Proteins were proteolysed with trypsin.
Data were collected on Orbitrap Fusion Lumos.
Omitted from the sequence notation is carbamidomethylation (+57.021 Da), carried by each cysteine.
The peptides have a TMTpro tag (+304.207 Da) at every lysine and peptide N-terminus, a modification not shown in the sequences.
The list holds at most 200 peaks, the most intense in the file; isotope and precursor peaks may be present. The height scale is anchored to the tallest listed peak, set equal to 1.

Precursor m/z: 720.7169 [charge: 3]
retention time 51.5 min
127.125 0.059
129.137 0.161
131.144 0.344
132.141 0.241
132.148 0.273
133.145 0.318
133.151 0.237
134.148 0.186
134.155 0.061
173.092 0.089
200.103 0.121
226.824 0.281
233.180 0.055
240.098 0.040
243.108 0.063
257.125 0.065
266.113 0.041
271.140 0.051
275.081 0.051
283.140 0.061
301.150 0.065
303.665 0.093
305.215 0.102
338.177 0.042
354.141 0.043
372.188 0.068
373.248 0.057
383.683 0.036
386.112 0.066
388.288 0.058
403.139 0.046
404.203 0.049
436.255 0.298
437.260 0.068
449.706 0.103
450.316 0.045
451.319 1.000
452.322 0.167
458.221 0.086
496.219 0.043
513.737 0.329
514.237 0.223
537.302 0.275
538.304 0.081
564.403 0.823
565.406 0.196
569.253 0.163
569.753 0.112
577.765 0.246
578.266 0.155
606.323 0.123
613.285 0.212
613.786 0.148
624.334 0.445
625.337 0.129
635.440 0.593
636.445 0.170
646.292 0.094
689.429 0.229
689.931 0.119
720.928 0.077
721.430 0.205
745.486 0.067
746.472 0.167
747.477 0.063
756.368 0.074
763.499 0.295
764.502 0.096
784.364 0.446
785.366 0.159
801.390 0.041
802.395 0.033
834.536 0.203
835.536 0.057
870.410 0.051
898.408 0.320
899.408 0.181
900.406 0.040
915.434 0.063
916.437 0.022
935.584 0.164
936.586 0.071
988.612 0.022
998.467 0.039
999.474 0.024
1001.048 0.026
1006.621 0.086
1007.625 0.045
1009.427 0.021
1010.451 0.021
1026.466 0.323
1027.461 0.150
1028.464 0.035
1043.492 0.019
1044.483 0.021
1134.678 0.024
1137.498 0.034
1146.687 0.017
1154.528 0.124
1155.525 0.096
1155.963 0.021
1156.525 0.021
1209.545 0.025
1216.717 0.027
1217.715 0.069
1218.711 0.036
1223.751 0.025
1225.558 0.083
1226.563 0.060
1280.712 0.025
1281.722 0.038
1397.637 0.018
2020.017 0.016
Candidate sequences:
- MTSCNQQATAQALK, very strong, 99%
PTMs: only the fixed ones
Bond coverage: 13 of 13
Observed mass: 2159.129 Da
Residues the ladder does not order: none
Matched peaks: 127.125 reporter, 129.137 reporter, 131.144 reporter, 132.141 reporter, 132.148 reporter, 133.145 reporter, 133.151 reporter, 134.148 reporter, 134.155 reporter, 173.092 internal AT, 200.103 internal QA, 243.108 internal NQ, 257.125 internal QQ, 271.140 internal AQA, 275.081 internal CN, 283.140 internal QAT-H2O, 301.150 internal QAT, 305.215 tag ion, 372.188 internal QATA, 403.139 internal CNQ, 436.255 b1, 437.260 b1 iso1, 451.319 y1, 452.322 y1 iso1, 537.302 b2, 538.304 b2 iso1, 564.403 y2, 565.406 y2 iso1, 606.323 b3-H2O, 624.334 b3, 625.337 b3 iso1, 635.440 y3, 636.445 y3 iso1, 745.486 y4-H2O, 746.472 y4-NH3, 747.477 y4-NH3 iso1, 756.368 a4, 763.499 y4, 764.502 y4 iso1, 784.364 b4, 785.366 b4 iso1, 834.536 y5, 835.536 y5 iso1, 870.410 a5, 898.408 b5, 899.408 b5 iso1, 900.406 b5 iso2, 935.584 y6, 936.586 y6 iso1, 988.612 y7-H2O, 998.467 a6, 999.474 a6 iso1, 1006.621 y7, 1007.625 y7 iso1, 1026.466 b6, 1027.461 b6 iso1, 1028.464 b6 iso2, 1134.678 y8, 1137.498 b7-NH3, 1154.528 b7, 1155.525 b7 iso1, 1156.525 b7 iso2, 1225.558 b8, 1226.563 b8 iso1, 1397.637 b10